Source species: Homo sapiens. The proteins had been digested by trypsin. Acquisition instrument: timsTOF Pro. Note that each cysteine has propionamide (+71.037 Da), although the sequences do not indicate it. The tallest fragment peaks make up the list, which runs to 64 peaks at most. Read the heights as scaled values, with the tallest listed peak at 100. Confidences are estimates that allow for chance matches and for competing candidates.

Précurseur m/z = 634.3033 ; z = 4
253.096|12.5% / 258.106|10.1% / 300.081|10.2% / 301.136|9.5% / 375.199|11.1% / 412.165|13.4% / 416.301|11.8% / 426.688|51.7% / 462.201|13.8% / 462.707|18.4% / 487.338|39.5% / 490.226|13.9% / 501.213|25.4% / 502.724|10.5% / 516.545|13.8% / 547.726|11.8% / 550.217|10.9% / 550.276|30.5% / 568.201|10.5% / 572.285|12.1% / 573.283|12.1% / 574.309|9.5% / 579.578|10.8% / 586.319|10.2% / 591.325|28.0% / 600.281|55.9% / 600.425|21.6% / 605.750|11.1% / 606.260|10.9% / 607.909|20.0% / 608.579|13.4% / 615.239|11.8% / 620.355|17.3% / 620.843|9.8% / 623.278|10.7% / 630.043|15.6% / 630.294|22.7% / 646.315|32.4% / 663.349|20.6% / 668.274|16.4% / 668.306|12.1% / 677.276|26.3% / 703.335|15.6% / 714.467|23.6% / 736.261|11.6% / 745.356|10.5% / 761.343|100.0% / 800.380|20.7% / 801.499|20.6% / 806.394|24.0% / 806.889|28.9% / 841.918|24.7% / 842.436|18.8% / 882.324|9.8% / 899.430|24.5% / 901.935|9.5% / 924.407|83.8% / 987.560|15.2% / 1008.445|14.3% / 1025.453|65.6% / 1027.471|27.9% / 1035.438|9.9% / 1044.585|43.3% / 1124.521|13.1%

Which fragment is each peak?
416.301 = y3 +LKR; 487.338 = y4 +A; 600.425 = y5 +L; 714.467 = y6 +N; 801.499 = y7 +S; 987.560 = y9 +GE; 1044.585 = y10 +G; 591.325 = y11++ +H; 663.349 = y13++ +SG; 806.394 = y16++ +GND; 841.918 = y17++ +A; 899.430 = y18++ +D; 745.356 = y22+++; 501.213 = b4; 600.281 = b5 +V; 426.688 = b7++ +HD; 462.201 = b8++ +A; 677.276 = b13++; 516.545 = b15+++ +HG; 412.165 = b3-H2O; 668.274 = b13-H2O++; 572.285 = a5; 630.043 = precursor-NH3++++; 253.096 = int HD; 630.294 = precursor-NH3++++ isotope; 806.889 = y16++ isotope

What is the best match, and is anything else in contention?
HYEAVHDAGNDSGHGGESNLALKR (confident, 99%)

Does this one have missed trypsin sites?
The enzyme failed to cut after K23, giving a count of 1.

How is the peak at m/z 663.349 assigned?
Peak m/z 663.349 -> y13++: the last 13 residues (SGHGGESNLALKR), charge 2+.

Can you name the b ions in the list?
b4, b5, b7, b8, b13 and b15.